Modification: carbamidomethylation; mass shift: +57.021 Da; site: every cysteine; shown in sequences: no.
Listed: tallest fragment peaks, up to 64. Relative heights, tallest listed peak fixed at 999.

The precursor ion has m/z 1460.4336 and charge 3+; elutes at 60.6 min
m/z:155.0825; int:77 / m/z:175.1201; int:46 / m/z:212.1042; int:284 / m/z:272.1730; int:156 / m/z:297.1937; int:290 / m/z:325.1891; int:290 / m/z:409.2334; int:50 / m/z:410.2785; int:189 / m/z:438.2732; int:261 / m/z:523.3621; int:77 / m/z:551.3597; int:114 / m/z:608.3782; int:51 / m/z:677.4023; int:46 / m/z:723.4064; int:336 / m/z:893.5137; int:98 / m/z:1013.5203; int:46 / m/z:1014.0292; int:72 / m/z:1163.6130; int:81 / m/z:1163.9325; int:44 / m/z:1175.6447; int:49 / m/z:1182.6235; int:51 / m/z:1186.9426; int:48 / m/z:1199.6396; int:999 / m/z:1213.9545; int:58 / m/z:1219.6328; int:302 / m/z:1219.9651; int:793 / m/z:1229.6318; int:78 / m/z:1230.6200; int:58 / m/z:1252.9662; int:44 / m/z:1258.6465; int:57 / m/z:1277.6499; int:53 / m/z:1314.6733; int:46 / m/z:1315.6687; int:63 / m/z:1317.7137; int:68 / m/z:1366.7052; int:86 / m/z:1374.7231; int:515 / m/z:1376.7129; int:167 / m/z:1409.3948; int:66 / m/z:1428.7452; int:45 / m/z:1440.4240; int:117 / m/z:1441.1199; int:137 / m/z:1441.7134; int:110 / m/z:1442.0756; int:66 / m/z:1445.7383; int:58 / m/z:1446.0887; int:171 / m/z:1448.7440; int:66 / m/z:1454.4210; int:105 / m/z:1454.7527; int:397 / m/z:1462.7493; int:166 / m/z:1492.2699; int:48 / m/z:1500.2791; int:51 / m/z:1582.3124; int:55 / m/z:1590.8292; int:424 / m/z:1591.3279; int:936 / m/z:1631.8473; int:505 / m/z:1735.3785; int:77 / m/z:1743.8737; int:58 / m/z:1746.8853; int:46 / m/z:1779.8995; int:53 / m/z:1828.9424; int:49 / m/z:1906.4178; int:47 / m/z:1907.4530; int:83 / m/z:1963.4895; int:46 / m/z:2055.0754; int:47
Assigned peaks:
m/z 155.08: b2
m/z 175.12: y1
m/z 212.10: b3
m/z 272.17: y2
m/z 297.19: a4
m/z 325.19: b4
m/z 409.23: y3
m/z 410.28: a5
m/z 438.27: b5
m/z 523.36: a6
m/z 551.36: b6
m/z 608.38: b7
m/z 723.41: b8
m/z 893.51: b10
m/z 1182.62: y10-17
m/z 1199.64: y10
m/z 1219.63: y20-18^2+
m/z 1314.67: y11
m/z 1315.67: y11 isotope
m/z 1374.72: b26^2+
m/z 1454.42: prec-18^3+
m/z 1454.75: prec-17^3+
m/z 1500.28: y26^2+
m/z 1582.31: b30-17^2+
m/z 1590.83: b30^2+
m/z 1591.33: b30^2+ isotope
m/z 1631.85: y14
m/z 1735.38: y30-17^2+
m/z 1743.87: y30^2+
m/z 1746.89: y15
m/z 1828.94: y32^2+
Putative IDs: {"PGGLLLGDVAPNFEANTTVGRIRFHDFLGDSWGILFSHPR": "fairly high, 90%"}
Molecular formula: C201H300N56O55
Calculated mass: 4378.2400 Da
Intensity explained: 69%
Source protein: Peroxiredoxin-6 (PRDX6, P30041)
Order taken from the database: P1-G2, V9-A10, P11-E14, A15-H25, F27-G29, S31-S37

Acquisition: Organism(s): Homo sapiens. Proteins were subjected to digestion with trypsin. Fragmentation: HCD.